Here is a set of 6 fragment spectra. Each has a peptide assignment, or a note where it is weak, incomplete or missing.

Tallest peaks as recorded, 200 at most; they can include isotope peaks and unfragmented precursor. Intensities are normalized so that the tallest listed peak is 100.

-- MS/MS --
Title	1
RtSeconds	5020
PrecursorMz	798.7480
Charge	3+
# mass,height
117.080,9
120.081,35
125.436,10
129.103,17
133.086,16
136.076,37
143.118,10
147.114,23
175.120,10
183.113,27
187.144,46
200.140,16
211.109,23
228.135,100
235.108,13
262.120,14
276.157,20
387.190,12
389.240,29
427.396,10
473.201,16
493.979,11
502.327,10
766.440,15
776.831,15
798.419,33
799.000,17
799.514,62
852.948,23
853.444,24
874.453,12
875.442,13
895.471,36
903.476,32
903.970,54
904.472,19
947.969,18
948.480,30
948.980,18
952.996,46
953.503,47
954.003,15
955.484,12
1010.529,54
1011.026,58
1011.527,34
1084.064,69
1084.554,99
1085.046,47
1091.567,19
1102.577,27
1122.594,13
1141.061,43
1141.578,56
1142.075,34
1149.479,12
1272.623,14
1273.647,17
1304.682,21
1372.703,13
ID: INFDVTGYIVGANIETYLLEK, carrying a sodium ion in place of a proton (+21.982 Da) at an undetermined site
P(correct): 90%
Alternatives: none in contention
Annotation:
mz,ion
147.114,y1 +K
276.157,y2 +E
389.240,y3 +L
502.327,y4 +L
766.440,y6 +TY
1272.623,y11
852.948,y15(2+)
903.476,y16(2+) +T
952.996,y17(2+) +V
1010.529,y18(2+) +D
1084.064,y19(2+) +F
1141.061,y20(2+) +N
228.135,b2 +IN
1122.594,b10
129.103,y1-H2O
211.109,b2-NH3
473.201,b4-NH3
200.140,a2
262.120,int NF
120.081,imm. F
136.076,imm. Y
853.444,y15(2+) M+1
903.970,y16(2+) M+1
904.472,y16(2+) M+2
953.503,y17(2+) M+1
954.003,y17(2+) M+2
1011.026,y18(2+) M+1
1011.527,y18(2+) M+2

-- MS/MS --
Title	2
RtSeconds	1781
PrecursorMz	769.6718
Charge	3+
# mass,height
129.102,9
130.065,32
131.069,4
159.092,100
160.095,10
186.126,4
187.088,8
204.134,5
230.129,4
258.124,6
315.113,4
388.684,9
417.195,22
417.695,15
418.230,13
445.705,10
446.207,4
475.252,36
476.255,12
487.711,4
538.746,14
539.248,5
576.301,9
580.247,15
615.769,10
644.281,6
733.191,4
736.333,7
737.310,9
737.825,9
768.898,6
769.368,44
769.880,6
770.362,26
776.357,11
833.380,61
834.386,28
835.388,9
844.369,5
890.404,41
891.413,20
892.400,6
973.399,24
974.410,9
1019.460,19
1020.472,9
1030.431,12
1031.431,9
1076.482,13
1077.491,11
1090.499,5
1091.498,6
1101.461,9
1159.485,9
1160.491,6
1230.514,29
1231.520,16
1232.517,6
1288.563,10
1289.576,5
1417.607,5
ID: unassigned

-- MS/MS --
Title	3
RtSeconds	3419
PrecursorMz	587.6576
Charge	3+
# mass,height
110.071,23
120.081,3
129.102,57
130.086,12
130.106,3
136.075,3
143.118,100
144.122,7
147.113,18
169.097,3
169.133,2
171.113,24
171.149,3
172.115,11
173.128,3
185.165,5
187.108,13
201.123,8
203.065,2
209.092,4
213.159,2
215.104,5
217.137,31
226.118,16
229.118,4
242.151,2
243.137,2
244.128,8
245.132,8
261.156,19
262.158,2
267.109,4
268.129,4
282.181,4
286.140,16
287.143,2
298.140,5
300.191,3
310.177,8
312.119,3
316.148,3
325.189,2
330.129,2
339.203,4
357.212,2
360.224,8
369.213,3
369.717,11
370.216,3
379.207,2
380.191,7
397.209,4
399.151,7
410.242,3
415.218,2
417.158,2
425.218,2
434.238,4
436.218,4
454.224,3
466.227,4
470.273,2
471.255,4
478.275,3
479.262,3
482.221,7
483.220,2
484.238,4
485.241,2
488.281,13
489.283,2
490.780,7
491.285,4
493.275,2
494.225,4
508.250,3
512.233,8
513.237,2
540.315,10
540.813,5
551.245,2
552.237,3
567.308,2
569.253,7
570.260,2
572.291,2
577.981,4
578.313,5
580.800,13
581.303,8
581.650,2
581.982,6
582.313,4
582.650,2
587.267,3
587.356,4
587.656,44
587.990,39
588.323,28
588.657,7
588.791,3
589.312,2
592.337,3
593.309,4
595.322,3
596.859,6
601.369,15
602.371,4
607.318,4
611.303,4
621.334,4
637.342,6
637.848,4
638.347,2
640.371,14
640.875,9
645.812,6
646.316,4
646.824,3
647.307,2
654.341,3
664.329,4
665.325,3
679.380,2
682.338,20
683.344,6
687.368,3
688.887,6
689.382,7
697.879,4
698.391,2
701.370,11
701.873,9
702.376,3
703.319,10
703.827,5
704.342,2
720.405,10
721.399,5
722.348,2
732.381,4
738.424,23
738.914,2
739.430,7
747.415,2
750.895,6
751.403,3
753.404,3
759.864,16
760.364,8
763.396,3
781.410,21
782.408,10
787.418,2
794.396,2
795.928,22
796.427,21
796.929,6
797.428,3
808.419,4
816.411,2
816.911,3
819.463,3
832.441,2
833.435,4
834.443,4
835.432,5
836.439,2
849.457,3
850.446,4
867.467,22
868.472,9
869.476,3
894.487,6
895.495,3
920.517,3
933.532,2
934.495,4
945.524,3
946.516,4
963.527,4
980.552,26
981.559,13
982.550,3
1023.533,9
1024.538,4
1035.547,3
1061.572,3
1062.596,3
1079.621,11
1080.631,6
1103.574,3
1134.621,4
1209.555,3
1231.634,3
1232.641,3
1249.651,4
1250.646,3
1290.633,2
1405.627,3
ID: GLDVD[Dehydrated]SLVIEHIQVNK
P(correct): 65%
Alternatives: GLD[Dehydrated]VDSLVIEHIQVNK - 20%
Same sequence; the site is what is uncertain.
From protein: Large ribosomal subunit protein uL22 (RPL17, P18621)
Protein's organism: Homo sapiens
Annotation (first sequence):
mz,ion
147.113,y1 +K
261.156,y2 +N
360.224,y3 +V
488.281,y4 +Q
601.369,y5 +I
738.424,y6 +H
369.717,y6(2+)
867.467,y7 +E
434.238,y7(2+)
980.552,y8 +I
490.780,y8(2+)
1079.621,y9 +V
540.315,y9(2+)
596.859,y10(2+) +L
640.371,y11(2+) +S
688.887,y12(2+) +D[Dehydrated]
795.928,y14(2+) +DV
171.113,b2 +GL
286.140,b3 +D
482.221,b5 +VD[Dehydrated]
569.253,b6 +S
682.338,b7 +L
781.410,b8 +V
894.487,b9 +I
1023.533,b10 +E
580.800,b11(2+) +H
637.342,b12(2+) +I
701.370,b13(2+) +Q
129.102,y1-H2O
130.086,y1-NH3
244.128,y2-NH3
470.273,y4-H2O
471.255,y4-NH3
721.399,y6-NH3
849.457,y7-H2O
850.446,y7-NH3
963.527,y8-NH3
1062.596,y9-NH3
787.418,y14-NH3(2+)
268.129,b3-H2O
551.245,b6-H2O
664.329,b7-H2O
763.396,b8-H2O
143.118,a2
654.341,a7
581.650,precursor-H2O(3+)
581.982,precursor-NH3(3+)
587.656,precursor(3+)
173.128,int SL-CO
185.165,int LV-CO
187.108,int DV-CO
201.123,int SL
213.159,int LV
215.104,int DV
229.118,int LD
242.151,int IQ
267.109,int EH
282.181,int SLV-H2O
298.140,int D[Dehydrated]SL
300.191,int SLV
312.119,int DVD[Dehydrated]
379.207,int HIQ
380.191,int IEH
397.209,int VD[Dehydrated]SL
399.151,int DVD[Dehydrated]S
478.275,int HIQV
479.262,int VIEH
493.275,int IEHI
508.250,int EHIQ
110.071,imm. H
130.106,y1-H2O M+1
144.122,a2 M+1
262.158,y2 M+1
287.143,b3 M+1
370.216,y6(2+) M+1
483.220,b5 M+1
489.283,y4 M+1
491.285,y8(2+) M+1
540.813,y9(2+) M+1
570.260,b6 M+1
581.303,b11(2+) M+1
582.313,precursor-NH3(3+) M+1
582.650,precursor-NH3(3+) M+2
587.990,precursor(3+) M+1
588.323,precursor(3+) M+2
588.657,precursor(3+) M+3
602.371,y5 M+1
637.848,b12(2+) M+1
638.347,b12(2+) M+2
640.875,y11(2+) M+1
683.344,b7 M+1
701.873,b13(2+) M+1
702.376,b13(2+) M+2
739.430,y6 M+1
782.408,b8 M+1
796.427,y14(2+) M+1
796.929,y14(2+) M+2
797.428,y14(2+) M+3
868.472,y7 M+1
869.476,y7 M+2
895.495,b9 M+1
981.559,y8 M+1
1024.538,b10 M+1
1080.631,y9 M+1

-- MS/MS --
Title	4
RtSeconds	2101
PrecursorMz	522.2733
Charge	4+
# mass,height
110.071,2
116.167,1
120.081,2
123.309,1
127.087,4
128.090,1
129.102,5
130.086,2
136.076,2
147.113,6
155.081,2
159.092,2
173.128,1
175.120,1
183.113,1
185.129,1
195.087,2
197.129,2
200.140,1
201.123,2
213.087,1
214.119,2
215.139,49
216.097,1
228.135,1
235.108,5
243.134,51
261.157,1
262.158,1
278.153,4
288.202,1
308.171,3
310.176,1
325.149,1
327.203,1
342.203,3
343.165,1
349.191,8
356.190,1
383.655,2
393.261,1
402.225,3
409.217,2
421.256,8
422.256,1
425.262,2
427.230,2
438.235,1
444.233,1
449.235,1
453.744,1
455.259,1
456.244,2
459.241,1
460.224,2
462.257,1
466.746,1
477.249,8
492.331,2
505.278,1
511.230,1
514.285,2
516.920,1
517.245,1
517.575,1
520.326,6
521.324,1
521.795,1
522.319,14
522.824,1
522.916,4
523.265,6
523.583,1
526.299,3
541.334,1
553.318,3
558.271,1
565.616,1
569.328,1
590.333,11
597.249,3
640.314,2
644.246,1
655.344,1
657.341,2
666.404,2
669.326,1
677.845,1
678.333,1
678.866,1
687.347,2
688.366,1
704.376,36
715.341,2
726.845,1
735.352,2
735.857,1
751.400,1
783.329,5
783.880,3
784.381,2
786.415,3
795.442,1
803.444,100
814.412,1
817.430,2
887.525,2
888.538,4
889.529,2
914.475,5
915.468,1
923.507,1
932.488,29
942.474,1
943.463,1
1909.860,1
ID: HGLLVPNN[Deamidated]TTDQELQHIR
P(correct): 75%
Alternatives: HGLLVPN[Deamidated]NTTDQELQHIR - 10%
Same sequence; the site is what is uncertain.
From protein: Eukaryotic translation initiation factor 6 (EIF6, P56537)
Protein's organism: Homo sapiens
Annotation (first sequence):
mz,ion
175.120,y1 +R
288.202,y2 +I
425.262,y3 +H
553.318,y4 +Q
666.404,y5 +L
795.442,y6 +E
923.507,y7 +Q
462.257,y7(2+)
678.333,y11(2+)
735.352,y12(2+) +N
783.880,y13(2+) +P
195.087,b2 +HG
308.171,b3 +L
421.256,b4 +L
520.326,b5 +V
453.744,y7-NH3(2+)
669.326,y11-H2O(2+)
726.845,y12-NH3(2+)
393.261,a4
492.331,a5
110.071,imm. H
422.256,b4 M+1
735.857,y12(2+) M+1
784.381,y13(2+) M+1

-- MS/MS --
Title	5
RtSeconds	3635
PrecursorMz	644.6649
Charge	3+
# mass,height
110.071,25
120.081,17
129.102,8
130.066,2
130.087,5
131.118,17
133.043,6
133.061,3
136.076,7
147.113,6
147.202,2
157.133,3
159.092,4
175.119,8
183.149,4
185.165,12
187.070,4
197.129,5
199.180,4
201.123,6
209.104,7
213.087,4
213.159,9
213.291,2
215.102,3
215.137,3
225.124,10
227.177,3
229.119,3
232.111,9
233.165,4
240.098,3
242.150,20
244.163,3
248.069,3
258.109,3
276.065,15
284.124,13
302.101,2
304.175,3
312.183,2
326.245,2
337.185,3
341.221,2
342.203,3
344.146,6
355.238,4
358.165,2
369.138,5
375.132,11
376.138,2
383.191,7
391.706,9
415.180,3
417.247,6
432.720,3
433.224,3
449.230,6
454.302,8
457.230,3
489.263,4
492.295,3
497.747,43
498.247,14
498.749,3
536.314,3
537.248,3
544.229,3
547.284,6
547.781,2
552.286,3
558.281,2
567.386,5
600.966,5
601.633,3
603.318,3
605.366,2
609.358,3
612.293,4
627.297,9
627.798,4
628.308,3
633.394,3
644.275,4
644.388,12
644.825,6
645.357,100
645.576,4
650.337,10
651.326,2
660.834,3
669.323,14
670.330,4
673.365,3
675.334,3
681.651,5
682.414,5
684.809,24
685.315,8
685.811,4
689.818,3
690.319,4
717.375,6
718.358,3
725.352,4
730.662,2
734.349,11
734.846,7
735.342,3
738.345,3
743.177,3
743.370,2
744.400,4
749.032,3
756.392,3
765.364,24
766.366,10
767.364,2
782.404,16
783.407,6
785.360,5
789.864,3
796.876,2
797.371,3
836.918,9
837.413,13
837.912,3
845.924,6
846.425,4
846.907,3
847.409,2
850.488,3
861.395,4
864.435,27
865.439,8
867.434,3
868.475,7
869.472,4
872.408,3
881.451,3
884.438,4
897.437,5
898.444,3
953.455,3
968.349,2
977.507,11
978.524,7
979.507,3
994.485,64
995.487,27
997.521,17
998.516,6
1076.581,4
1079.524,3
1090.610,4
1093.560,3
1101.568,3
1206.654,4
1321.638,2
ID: LQQELDDLLVDLD[Dehydrated]HQR
P(correct): 85%
Alternatives: none in contention
Error: -1.0 ppm
Intensity explained: 21%
From protein: Myosin-9 (MYH9, P35579)
Protein's organism: Homo sapiens
Annotation:
mz,ion
175.119,y1 +R
537.248,y4 +D[Dehydrated]HQ
650.337,y5 +L
765.364,y6 +D
864.435,y7 +V
432.720,y7(2+)
977.507,y8 +L
489.263,y8(2+)
1090.610,y9 +L
603.318,y10(2+) +D
660.834,y11(2+) +D
717.375,y12(2+) +L
845.924,y14(2+) +QE
242.150,b2 +LQ
836.918,y14-H2O(2+)
837.413,y14-NH3(2+)
225.124,b2-NH3
326.245,int LLV
342.203,int DLL
344.146,int LDD
457.230,int LDDL
110.071,imm. H
433.224,y7(2+) M+1
766.366,y6 M+1
767.364,y6 M+2
837.912,y14-NH3(2+) M+1
846.425,y14(2+) M+1
865.439,y7 M+1

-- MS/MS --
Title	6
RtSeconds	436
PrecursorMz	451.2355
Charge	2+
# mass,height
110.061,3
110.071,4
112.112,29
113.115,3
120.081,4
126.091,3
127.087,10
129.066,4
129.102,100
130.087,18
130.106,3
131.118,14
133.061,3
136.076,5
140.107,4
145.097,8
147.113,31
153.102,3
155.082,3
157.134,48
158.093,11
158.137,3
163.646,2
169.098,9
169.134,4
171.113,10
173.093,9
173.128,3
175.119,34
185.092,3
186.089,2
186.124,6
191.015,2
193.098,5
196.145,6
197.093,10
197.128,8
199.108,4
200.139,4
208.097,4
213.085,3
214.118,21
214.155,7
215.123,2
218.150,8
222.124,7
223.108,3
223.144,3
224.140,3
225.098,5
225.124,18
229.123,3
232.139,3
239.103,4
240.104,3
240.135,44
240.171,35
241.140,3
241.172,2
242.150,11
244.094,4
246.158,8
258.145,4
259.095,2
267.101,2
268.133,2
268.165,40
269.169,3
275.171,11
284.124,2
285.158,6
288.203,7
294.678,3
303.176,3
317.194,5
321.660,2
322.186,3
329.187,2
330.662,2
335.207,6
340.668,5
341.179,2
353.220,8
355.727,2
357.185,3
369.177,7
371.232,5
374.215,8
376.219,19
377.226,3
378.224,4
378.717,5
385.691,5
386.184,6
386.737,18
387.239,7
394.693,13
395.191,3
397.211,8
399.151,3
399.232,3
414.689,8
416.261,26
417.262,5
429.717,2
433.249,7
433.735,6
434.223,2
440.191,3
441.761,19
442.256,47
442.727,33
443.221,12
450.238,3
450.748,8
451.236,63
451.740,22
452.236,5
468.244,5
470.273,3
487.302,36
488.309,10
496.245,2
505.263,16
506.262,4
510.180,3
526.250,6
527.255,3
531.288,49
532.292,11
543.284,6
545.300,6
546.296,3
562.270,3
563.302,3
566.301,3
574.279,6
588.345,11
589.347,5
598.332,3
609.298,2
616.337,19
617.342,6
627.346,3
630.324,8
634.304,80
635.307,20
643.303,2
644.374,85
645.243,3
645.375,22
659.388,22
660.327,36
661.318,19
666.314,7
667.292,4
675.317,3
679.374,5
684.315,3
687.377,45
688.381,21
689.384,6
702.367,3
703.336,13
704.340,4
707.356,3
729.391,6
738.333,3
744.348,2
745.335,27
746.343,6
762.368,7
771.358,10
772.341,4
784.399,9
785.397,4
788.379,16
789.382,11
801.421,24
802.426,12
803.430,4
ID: [Delta:H(2)C(2)]-LQEETGAK
P(correct): 85%
Alternatives: none in contention
Error: +1.3 ppm
Intensity explained: 31%
Annotation:
mz,ion
147.113,y1 +K
218.150,y2 +A
275.171,y3 +G
376.219,y4 +T
505.263,y5 +E
634.304,y6 +E
762.368,y7 +Q
140.107,b1 +[Delta:H(2)C(2)]-L
268.165,b2 +Q
397.211,b3 +E
526.250,b4 +E
684.315,b6 +TG
129.102,y1-H2O
130.087,y1-NH3
200.139,y2-H2O
258.145,y3-NH3
744.348,y7-H2O
745.335,y7-NH3
666.314,b6-H2O
667.292,b6-NH3
738.333,b7-NH3
112.112,a1
240.171,a2
451.236,precursor(2+)
113.115,a1 M+1
130.106,y1-H2O M+1
241.172,a2 M+1
269.169,b2 M+1
377.226,y4 M+1
451.740,precursor(2+) M+1
506.262,y5 M+1
527.255,b4 M+1
635.307,y6 M+1
746.343,y7-NH3 M+1

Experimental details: The biological source of the sample is Homo sapiens. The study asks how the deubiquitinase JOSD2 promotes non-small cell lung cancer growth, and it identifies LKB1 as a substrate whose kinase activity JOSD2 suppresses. Sample conditions: material: cell lysate affinity pull-down. Digestion: trypsin. Which instrument and fragmentation? Q Exactive Plus and HCD.